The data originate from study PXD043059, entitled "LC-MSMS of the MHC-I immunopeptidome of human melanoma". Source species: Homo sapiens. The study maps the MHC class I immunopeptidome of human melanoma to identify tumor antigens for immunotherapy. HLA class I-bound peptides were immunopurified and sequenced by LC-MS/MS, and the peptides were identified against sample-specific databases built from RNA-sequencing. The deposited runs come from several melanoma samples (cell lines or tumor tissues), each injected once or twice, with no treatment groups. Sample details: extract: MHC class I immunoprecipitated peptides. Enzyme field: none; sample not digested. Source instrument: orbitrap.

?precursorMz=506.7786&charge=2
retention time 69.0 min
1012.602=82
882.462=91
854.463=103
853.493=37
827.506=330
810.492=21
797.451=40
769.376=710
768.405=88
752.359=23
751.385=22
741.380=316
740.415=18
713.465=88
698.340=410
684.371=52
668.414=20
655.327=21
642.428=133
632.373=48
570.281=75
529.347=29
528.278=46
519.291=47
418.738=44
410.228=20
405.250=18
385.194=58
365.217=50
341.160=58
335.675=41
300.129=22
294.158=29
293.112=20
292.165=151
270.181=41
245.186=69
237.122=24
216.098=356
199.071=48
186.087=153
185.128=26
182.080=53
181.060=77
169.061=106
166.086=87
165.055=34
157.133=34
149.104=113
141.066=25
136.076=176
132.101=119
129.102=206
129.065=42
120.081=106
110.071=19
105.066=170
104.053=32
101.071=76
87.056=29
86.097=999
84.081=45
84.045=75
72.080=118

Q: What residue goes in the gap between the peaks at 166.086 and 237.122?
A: The distance between the peaks is 71.036, which fits the residue mass of alanine (A), 71.037.

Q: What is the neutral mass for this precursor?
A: A neutral mass of 1011.543 Da follows from (m/z − 1.00728) × 2.

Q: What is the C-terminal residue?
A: Phenylalanine, symbol F.

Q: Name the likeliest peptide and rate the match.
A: SQLGVYKAF [99%]

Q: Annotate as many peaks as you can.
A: 166.09 y1, 237.12 y2, 365.22 y3, 528.28 y4, 684.37 y6, 797.45 y7, 216.10 b2, 199.07 b2-NH3, 270.18 internal LGV, 72.08 imm V, 84.05 imm Q-NH3, 84.08 imm K-NH3, 86.10 imm L/I, 101.07 imm Q, 120.08 imm F, 136.08 imm Y
Likely also present: GQNALRQIL (2+, m/z 506.80): 132.10 y1, 186.09 b2, 245.19 y2, 300.13 b3, 529.35 y4, 642.43 y5, 713.47 y6, 768.41 b7, 827.51 y7